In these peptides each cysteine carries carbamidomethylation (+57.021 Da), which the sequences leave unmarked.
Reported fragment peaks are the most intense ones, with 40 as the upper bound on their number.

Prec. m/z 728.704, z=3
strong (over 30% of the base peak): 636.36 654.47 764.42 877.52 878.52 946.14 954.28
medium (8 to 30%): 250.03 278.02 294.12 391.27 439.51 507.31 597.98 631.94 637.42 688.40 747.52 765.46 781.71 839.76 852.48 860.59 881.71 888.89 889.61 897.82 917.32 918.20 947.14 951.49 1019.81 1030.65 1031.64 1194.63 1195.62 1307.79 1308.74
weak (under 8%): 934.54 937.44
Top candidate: NYIENAFVENILQENVFK 99%
Elemental formula: C100H150N24O31; Explained intensity: 82%; Backbone bonds with an ion: 11 of 17; Protein: P60-like lipoprotein (mhp364, Q600U0); Residues: 53-70; Taxon: Mesomycoplasma hyopneumoniae; Measured neutral mass: 2183.090 Da
Peak labels: y(2) +FK (294.12); y(4) +NV (507.31); y(5) +E (636.36); y(6) +Q (764.42); y(7) +L (877.52); y(7)(2+) (439.51); y(15)(2+) (897.82); y(16)(2+) +I (954.28); b(2) +NY (278.02); b(3) +I (391.27); b(7) (852.48); b(8) +V (951.49); b(10) +EN (1194.63); b(10)(2+) (597.98); b(11) +I (1307.79); b(11)(2+) (654.47); b(14)(2+) +LQE (839.76); b(16)(2+) +NV (946.14); b(17)(2+) +F (1019.81); b(6)-NH3 (688.40); b(8)-NH3 (934.54); y(5) isotope (637.42); y(6) isotope (765.46); y(7) isotope (878.52); b(10) isotope (1195.62); b(11) isotope (1308.74)

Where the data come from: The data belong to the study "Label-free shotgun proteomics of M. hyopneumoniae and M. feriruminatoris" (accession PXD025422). The study covers Mesomycoplasma hyopneumoniae 232 and Mycoplasma feriruminatoris. Proteins were proteolysed with trypsin. Spectra from LTQ Orbitrap Velos, fragmentation method CID. Fragment tolerance: 0.5 m/z.